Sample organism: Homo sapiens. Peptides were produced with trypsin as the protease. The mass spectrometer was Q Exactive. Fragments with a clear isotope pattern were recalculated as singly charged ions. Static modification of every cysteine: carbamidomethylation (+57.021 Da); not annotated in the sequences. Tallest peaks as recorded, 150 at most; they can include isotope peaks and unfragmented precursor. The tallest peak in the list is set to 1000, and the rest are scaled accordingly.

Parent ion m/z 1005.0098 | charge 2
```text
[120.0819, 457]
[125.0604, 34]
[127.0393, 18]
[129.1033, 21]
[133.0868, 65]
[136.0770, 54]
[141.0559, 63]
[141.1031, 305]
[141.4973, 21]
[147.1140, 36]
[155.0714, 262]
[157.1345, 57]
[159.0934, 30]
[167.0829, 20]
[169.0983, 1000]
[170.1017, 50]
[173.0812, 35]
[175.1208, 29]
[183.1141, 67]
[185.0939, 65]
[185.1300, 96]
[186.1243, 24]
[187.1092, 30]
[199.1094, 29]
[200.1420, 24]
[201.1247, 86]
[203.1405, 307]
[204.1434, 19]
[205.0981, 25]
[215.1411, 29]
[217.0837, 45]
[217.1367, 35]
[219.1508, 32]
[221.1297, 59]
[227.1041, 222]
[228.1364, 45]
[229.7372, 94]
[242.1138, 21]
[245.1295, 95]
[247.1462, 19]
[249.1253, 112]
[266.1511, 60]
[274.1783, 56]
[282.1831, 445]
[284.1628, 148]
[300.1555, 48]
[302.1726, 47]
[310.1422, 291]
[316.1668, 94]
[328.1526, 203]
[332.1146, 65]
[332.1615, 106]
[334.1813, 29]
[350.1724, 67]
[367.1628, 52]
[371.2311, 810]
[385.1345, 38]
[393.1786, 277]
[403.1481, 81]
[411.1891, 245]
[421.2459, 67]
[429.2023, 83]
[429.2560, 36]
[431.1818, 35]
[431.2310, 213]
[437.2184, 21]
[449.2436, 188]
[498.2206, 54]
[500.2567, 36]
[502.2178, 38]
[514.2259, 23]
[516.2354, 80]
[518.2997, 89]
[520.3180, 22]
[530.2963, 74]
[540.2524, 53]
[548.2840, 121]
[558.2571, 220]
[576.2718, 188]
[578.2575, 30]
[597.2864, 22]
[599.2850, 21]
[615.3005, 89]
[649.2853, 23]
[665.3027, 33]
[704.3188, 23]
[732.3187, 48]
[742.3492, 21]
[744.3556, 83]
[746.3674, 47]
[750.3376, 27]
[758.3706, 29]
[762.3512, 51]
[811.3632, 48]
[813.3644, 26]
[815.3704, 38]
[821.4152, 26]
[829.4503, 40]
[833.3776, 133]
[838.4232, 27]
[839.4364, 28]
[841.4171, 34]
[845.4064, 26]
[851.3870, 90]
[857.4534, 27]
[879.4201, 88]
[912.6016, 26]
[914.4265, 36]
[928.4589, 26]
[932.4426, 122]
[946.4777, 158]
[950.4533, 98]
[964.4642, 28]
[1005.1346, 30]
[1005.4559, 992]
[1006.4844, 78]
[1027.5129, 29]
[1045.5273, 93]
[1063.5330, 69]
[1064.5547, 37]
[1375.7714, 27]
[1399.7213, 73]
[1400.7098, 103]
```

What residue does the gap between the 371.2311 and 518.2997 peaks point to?
The residue mass of phenylalanine (F) is 147.0684, which matches the gap of 147.0686.

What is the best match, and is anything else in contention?
VTTFVSEDALPETTFPALA
Posterior probability: 99%
Close rivals: n/a

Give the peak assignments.
F immonium (120.0819); b2-18 (183.1141); y2-18 (185.1300); b2 (201.1247); y2 (203.1405); y2 13C (204.1434); y3 (274.1783); int ALP (282.1831); b3-18 (284.1628); int DAL (300.1555); b3 (302.1726); int PET-18 (310.1422); int FPA (316.1668); int PET (328.1526); int TTF-18 (332.1615); int TTF (350.1724); y4 (371.2311); int SEDA (403.1481); a4 (421.2459); int EDAL (429.2023); int VSED (431.1818); b4-18 (431.2310); b4 (449.2436); y5 (518.2997); b5-18 (530.2963); int PETTF (576.2718); b8 (879.4201); b9-18 (932.4426); b9 (950.4533); b10-18 (1045.5273); b10 (1063.5330)

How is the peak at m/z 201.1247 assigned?
It is b2 at m/z 201.1247: the first 2 residues (VT), charge 1+.

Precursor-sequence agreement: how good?
A theoretical m/z of 1005.0093 puts the error at +0.5 ppm.

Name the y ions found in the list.
y2, y3, y4 and y5.

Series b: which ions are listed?
b2, b3, b4, b8, b9 and b10.